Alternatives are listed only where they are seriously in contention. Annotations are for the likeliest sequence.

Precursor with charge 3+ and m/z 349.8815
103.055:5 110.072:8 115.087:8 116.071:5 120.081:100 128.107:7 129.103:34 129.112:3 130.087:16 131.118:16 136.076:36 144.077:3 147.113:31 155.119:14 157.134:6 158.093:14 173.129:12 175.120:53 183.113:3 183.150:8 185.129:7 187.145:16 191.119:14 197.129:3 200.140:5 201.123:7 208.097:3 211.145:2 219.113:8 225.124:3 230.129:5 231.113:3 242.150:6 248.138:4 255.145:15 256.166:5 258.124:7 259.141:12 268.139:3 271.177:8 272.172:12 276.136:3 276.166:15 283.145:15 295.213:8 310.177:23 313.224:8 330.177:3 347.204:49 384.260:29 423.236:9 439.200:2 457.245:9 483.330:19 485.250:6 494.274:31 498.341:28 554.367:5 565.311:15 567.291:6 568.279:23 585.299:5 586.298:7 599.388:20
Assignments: 120.08 [imm F]; 129.11 [imm R]; 157.13 [int(AI-CO)]; 158.09 [y1-NH3]; 175.12 [y1]; 183.11 [b2-NH3]; 185.13 [int(AI)]; 191.12 [int(AF-CO)]; 200.14 [b2]; 219.11 [int(AF)]; 242.15 [int(AVA)]; 256.17 [int(AIA)]; 259.14 [y2-NH3]; 276.17 [y2]; 295.21 [b3-H2O]; 313.22 [b3]; 330.18 [y3-NH3]; 347.20 [y3]; 384.26 [b4]; 483.33 [b5]; 494.27 [y4]; 554.37 [b6]; 565.31 [y5]
Suggested sequence: KAIAVAFATR (high, 99%)
Formula: C48H82N14O12
Precursor error: -0.9 ppm
Share of listed intensity explained: 48%
Bond coverage: 8 of 9

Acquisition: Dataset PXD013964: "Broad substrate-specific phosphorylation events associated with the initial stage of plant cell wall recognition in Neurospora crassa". Organism of origin: Neurospora crassa. The sample: strain: FGSC 2489; genotype: wild type; medium: Vogel's salts, pre-grown on 2% sucrose; treatment: cellobiose; dose: 0.5%; time: 2 minute. Digest: trypsin. Data were collected on Q Exactive.